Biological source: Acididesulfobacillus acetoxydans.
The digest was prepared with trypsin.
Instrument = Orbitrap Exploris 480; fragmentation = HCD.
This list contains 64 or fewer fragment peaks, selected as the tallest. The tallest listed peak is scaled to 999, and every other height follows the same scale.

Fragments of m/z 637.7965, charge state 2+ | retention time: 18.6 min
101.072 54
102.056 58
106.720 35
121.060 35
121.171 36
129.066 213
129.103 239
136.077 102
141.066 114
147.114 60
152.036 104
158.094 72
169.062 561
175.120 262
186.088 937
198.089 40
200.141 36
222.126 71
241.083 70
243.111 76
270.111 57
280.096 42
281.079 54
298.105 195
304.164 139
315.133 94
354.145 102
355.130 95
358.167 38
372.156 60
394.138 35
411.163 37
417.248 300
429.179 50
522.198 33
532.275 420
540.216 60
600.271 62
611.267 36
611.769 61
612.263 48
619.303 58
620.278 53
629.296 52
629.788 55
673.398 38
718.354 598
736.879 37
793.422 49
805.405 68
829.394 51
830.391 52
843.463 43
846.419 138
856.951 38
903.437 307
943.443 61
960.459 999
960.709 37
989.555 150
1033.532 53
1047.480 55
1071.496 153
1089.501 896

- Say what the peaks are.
  175.12 y1; 304.16 y2; 417.25 y3; 532.28 y4; 718.35 y5; 846.42 y6; 903.44 y7; 960.46 y8; 1089.50 y9; 186.09 b2; 315.13 b3; 372.16 b4; 429.18 b5; 829.39 y6-NH3; 1071.50 y9-H2O; 169.06 b2-NH3; 298.11 b3-NH3; 354.15 b4-H2O; 355.13 b4-NH3; 411.16 b5-H2O; 158.09 a2; 243.11 int(GGQ); 101.07 imm Q; 102.06 imm E; 830.39 y6-NH3 isotope

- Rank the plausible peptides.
  GQEGGQWDLER (confident)

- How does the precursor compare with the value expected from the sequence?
  Calculated m/z: 637.7916; error: +7.6 ppm.

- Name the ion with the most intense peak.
  The peak at m/z 960.459 comes from y8, that is, the last 8 residues (GGQWDLER), charge 1+.

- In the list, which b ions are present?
  b2, b3, b4 and b5.

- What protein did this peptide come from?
  Dipeptidase 2 (DEACI_0363, A0A8S0W4K6), residues 26 to 36.